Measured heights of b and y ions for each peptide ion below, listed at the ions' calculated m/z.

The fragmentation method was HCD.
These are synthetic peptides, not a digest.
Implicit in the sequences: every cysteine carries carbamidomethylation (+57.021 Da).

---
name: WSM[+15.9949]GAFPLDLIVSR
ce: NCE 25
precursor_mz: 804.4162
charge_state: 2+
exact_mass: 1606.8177
x: [175.119,262.151,274.119,361.219,421.154,456.779,474.303,478.175,530.313,549.213,587.388,667.860,696.281,702.414,711.376,793.334,815.499,906.418,912.551,1021.445,1059.620,1130.657,1134.529,1187.678,1247.613,1334.714,1346.681,1421.746]
y: [2,7,3,9,5,2,5,3,3,14,6,19,18,6,10,1,3,1,100,1,52,8,2,24,2,5,2,4]
label: ["y1","y2","b2","y3","b3","y8++","y4","b4","y9++","b5","y5","y12++","b6","y6","y13++","b7","y7","b8","y8","b9","y9","y10","b10","y11","b11","y12","b12","y13"]

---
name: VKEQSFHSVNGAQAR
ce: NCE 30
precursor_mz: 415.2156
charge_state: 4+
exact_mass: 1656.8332
x: [175.119,187.611,223.130,228.171,246.156,348.182,374.215,386.196,428.719,445.252,470.241,472.235,502.273,521.769,578.791,607.302,616.316,642.820,719.372,856.431,943.463]
y: [28,2,1,9,45,1,100,2,9,12,1,16,10,10,10,23,2,2,2,2,2]
label: ["y1","y3++","y4++","b2","y2","b9+++","y3","b10+++","b7++","y4","y9++","b8++","y5","b9++","b10++","b11++","y6","b12++","b6","b7","b8"]

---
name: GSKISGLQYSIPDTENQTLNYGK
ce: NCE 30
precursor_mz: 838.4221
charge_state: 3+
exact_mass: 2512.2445
x: [147.113,204.134,273.156,367.198,386.222,467.753,473.272,481.241,511.269,530.293,594.325,643.377,690.326,695.372,724.375,746.868,771.436,823.431,934.499,937.474,1021.531,1066.516,1134.615,1167.564,1282.591,1379.644]
y: [6,19,6,21,7,2,7,23,2,9,13,22,66,27,2,6,27,9,9,23,22,11,19,16,12,100]
label: ["y1","y2","b3","y3","b8++","b9++","b5","y4","b10++","b6","y5","b7","y12++","y6","b14++","y13++","b8","y7","b9","y8","b10","y9","b11","y10","y11","y12"]

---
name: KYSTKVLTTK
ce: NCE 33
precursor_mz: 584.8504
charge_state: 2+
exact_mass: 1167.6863
x: [147.113,248.160,292.166,349.208,379.198,439.271,462.292,480.245,511.798,520.803,561.361,608.340,689.456,707.409,790.503,820.493,877.535,921.540,1022.588,1040.599]
y: [25,24,15,23,4,7,20,4,5,19,17,6,7,5,19,9,100,10,19,75]
label: ["y1","y2","b2","y3","b3","y8++","y4","b4","b9++","y9++","y5","b5","y6","b6","y7","b7","y8","b8","b9","y9"]

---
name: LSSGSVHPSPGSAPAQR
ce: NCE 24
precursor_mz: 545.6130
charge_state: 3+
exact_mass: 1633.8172
x: [201.123,236.137,392.209,471.267,484.251,552.781,645.831,674.342,717.858,761.374,783.411,967.496]
y: [27,9,8,14,4,4,4,19,100,72,10,9]
label: ["b2","y4++","y8++","y4","y10++","y11++","y13++","y14++","y15++","y16++","y8","y10"]

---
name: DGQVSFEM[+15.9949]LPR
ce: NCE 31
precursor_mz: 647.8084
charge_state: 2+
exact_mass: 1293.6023
x: [173.056,175.119,272.172,301.114,385.256,400.183,404.705,448.221,487.215,532.291,661.334,763.326,808.402,895.434,994.503]
y: [17,3,20,67,6,8,1,1,2,11,18,1,29,100,39]
label: ["b2","y1","y2","b3","y3","b4","y6++","y7++","b5","y4","y5","b7","y6","y7","y8"]

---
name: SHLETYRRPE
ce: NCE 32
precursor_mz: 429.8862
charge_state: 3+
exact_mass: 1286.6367
x: [148.060,225.098,245.113,338.182,401.214,411.217,475.738,532.280,600.810]
y: [3,27,5,3,28,16,18,100,9]
label: ["y1","b2","y2","b3","y3","y6++","y7++","y8++","y9++"]

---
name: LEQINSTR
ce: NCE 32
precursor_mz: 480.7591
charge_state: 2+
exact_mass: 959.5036
x: [175.119,239.124,243.134,295.666,359.696,363.199,371.193,424.217,477.242,484.277,590.326,718.384,847.427]
y: [12,2,38,1,2,19,19,1,68,1,64,100,29]
label: ["y1","y4++","b2","y5++","y6++","y3","b3","y7++","y4","b4","y5","y6","y7"]

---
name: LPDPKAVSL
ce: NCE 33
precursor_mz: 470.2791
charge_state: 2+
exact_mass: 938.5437
x: [132.102,211.144,219.134,307.697,311.682,318.202,326.171,361.216,365.211,389.239,404.732,413.737,423.224,517.334,551.319,614.387,622.356,721.424,729.414,808.456,826.467]
y: [19,7,35,5,1,1,7,1,1,1,5,62,1,4,2,100,6,8,15,5,13]
label: ["y1","b2","y2","y6++","b6++","y3","b3","b7++","y7++","y4","b8++","y8++","b4","y5","b5","y6","b6","b7","y7","b8","y8"]

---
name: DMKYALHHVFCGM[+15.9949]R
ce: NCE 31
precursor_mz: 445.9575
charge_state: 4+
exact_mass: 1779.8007
x: [175.119,190.092,247.075,270.107,322.154,343.641,379.176,430.210,461.705,498.740,512.252,530.234,538.233,539.206,548.274,555.932,586.776,609.270,621.808,622.295,686.275,703.826,722.354,785.343,859.413,922.402,996.472]
y: [30,5,4,8,8,7,76,18,15,100,12,17,14,73,73,4,4,20,20,42,24,18,19,13,46,6,5]
label: ["y1","y3++","b2","y4++","y2","y5++","y3","b7++","y7++","b8++","y12+++","y8++","b4","y4","b9++","y13+++","y9++","b5","b10++","y10++","y5","y11++","b6","y6","b7","y7","b8"]

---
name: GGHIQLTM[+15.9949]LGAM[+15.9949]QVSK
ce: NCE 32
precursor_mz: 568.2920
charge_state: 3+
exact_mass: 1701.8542
x: [115.050,147.113,234.145,252.109,333.213,354.195,365.193,425.229,427.713,461.272,493.252,498.746,549.270,606.336,608.307,679.344,707.383,736.366,849.450,854.419,967.503,996.485,1095.562]
y: [1,7,23,28,9,11,18,8,16,7,28,2,4,25,20,24,28,100,45,30,3,9,2]
label: ["b2","y1","y2","b3","y3","b7++","b4","y8++","b8++","y4","b5","y9++","y10++","b6","y5","y6","b7","y7","y8","b8","b9","y9","b11"]

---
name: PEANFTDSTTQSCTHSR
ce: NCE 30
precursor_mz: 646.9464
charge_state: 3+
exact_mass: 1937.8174
x: [175.119,200.109,227.103,250.632,262.151,298.140,330.648,374.164,399.210,412.183,438.193,488.717,500.258,539.241,559.251,582.757,640.270,660.288,660.299,690.794,747.320,764.328,775.326,821.350,839.344,856.868,862.358,875.379,921.390,963.405,976.427,1077.474,1164.506,1279.533,1279.544,1380.581]
y: [14,10,80,3,30,33,13,16,23,23,8,22,28,8,20,19,17,48,48,29,100,22,21,19,7,39,9,53,15,5,32,14,12,14,14,10]
label: ["y1","y3++","b2","y4++","y2","b3","y5++","y6++","y3","b4","y7++","y8++","y4","y9++","b5","y10++","y11++","y5","b6","y12++","y6","y13++","b7","y14++","b15++","y15++","b8","y7","y16++","b9","y8","y9","y10","y11","b12","y12"]

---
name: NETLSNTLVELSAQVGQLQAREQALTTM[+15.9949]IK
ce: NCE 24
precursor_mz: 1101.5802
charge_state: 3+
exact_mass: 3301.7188
x: [244.093,260.197,345.140,458.225,508.280,545.257,603.829,609.328,639.348,659.299,703.377,722.412,759.919,760.347,793.449,823.948,852.459,873.431,901.993,921.507,966.023,972.500,1001.541,1045.057,1166.120,1214.626,1215.655,1255.646,1272.197,1301.658,1379.742,1423.258,1500.754]
y: [100,4,64,25,7,25,4,7,8,7,6,3,7,23,3,6,36,16,13,4,13,18,24,40,52,12,46,4,18,5,8,13,4]
label: ["b2","y2","b3","b4","y4","b5","y10++","y5","y11++","b6","y12++","y6","y13++","b7","y7","y14++","y15++","b8","y16++","y8","y17++","b9","y18++","y19++","y21++","b11","y22++","b23++","y23++","b12","y25++","y26++","b14"]

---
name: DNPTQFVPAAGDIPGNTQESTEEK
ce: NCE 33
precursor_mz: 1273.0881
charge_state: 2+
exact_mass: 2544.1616
x: [147.113,230.077,327.130,405.198,428.178,506.246,556.236,593.278,703.305,722.320,802.373,850.379,872.405,951.427,1065.469,1122.491,1219.544,1332.628,1447.655,1504.676,1575.713,1646.750,1743.803,1842.872,1989.940]
y: [1,16,4,2,13,3,13,13,48,12,26,7,3,10,3,6,100,20,4,13,7,2,51,2,2]
label: ["y1","b2","b3","y3","b4","y4","b5","y5","b6","y6","b7","y7","y17++","y8","y9","y10","y11","y12","y13","y14","y15","y16","y17","y18","y19"]